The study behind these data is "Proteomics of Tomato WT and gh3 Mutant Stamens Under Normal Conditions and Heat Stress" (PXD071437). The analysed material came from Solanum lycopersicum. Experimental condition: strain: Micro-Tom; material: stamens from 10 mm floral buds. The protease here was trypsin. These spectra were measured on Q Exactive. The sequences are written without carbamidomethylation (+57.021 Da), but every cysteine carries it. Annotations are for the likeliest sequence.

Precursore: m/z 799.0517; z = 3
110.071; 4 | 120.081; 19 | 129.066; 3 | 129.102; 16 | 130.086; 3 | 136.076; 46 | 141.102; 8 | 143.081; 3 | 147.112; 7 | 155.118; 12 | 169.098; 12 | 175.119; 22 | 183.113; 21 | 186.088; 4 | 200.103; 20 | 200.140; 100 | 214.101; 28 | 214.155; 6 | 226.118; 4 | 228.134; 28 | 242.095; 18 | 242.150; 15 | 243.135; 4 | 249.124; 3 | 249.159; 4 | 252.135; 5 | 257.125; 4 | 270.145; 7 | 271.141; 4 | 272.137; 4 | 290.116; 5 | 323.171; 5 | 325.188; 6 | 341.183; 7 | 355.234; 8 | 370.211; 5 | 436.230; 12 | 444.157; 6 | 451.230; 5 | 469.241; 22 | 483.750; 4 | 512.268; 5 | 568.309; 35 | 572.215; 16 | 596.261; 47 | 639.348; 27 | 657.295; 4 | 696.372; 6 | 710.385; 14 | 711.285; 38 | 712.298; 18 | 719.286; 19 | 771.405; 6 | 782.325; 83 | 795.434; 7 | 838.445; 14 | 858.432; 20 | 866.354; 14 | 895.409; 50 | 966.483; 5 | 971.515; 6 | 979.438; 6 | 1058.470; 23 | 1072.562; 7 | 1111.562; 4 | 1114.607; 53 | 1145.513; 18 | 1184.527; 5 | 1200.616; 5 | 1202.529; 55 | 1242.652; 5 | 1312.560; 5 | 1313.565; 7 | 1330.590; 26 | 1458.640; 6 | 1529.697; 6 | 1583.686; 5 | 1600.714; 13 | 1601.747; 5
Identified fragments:
imm F 120.081
imm Y 136.076
int PA-CO 141.102
int AA 143.081
int PA 169.098
y1 175.119
int QG 186.088
int AQ 200.103
a2 200.140
b2 228.134
int VAA 242.150
int PAT-H2O 252.135
int QQ 257.125
int PAT 270.145
int AAQ 271.141
y2-NH3 272.137
y4-NH3++ 290.116
b3 325.188
int PATA 341.183
int AQVA 370.211
y3 436.230
int PATAQ 469.241
b6 568.309
y4 596.261
b7 696.372
y5 711.285
y6 782.325
b8 795.434
y7 895.409
y8 1058.470
y9 1145.513
y10-H2O 1184.527
y10 1202.529
y11-H2O 1312.560
y11-NH3 1313.565
y11 1330.590
y12 1458.640
y13 1529.697
y14-NH3 1583.686
y14 1600.714
Matches:
1) NLPATAQVAAQQGSYLADCFNR [99%]
Chemical formula: C102H159N31O34S
Calculated monoisotopic mass: 2394.1386 Da
Explained intensity: 66%
From protein: NADH:ubiquinone reductase (non-electrogenic) (A0A3Q7HCS1)